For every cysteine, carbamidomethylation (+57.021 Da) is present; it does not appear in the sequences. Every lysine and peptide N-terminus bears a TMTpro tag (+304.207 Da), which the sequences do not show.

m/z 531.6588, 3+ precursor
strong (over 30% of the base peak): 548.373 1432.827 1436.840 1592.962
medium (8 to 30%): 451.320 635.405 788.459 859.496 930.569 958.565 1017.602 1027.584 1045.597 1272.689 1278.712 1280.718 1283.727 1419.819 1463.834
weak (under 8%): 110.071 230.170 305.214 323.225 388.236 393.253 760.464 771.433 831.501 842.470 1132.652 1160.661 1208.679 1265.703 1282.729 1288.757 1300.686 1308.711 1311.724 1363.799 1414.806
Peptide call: RPTEAVSPK
Match confidence: very strong, 99%
Mods: only the fixed ones | Elemental formula: C58[13C]14H123N15[15N]4O20 | Monoisotopic mass: 1591.9543 Da | Precursor mass error: +0.2 ppm | Cleavages seen: 6 of 8 | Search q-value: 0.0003
Peak annotations: {"y1": 451.320, "y2": 548.373, "y3": 635.405, "y8": 1132.652, "b4": 788.459, "b5": 859.496, "b6": 958.565, "b7": 1045.597, "b4-NH3": 771.433, "b5-NH3": 842.470, "b7-H2O": 1027.584, "a4": 760.464, "a5": 831.501, "a6": 930.569, "a7": 1017.602, "p": 1592.962, "intact tag": 305.214}

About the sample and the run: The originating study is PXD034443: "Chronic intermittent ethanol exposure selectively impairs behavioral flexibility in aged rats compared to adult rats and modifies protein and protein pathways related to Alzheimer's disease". The sample comes from Rattus norvegicus. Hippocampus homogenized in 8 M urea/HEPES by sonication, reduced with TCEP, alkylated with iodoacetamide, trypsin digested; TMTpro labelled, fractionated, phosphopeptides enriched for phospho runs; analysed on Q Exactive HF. Experimental condition: material: hippocampus; time: young adult (8 weeks old at start); tmt mix: ethanol gavage and water gavage rats; fraction: 4. The protease here was trypsin. The data come from Q Exactive HF.